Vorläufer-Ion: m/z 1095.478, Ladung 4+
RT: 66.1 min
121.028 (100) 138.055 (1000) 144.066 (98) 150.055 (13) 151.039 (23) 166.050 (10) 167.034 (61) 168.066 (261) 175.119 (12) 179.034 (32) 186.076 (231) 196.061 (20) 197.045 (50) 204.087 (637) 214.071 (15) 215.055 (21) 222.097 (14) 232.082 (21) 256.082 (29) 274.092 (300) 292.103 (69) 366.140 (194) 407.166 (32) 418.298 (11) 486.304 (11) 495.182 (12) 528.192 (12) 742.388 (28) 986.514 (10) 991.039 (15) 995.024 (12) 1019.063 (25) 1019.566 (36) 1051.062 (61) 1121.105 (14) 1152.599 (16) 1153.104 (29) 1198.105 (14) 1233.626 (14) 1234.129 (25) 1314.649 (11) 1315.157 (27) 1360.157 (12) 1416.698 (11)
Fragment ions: none
Best candidate: none found
Neutral mass: 4377.883 Da

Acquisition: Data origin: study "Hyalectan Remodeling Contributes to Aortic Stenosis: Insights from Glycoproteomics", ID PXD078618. Organism(s): Homo sapiens. Recorded for this sample: material: aortic valve leaflet; extract: guanidine HCl extract, glycopeptide enriched (HILIC-Z); multiplexed groups: control valve, noncalcified and calcified regions of diseased valve, pooled reference. Protease used: trypsin. How were the spectra acquired? On Orbitrap Ascend, using HCD.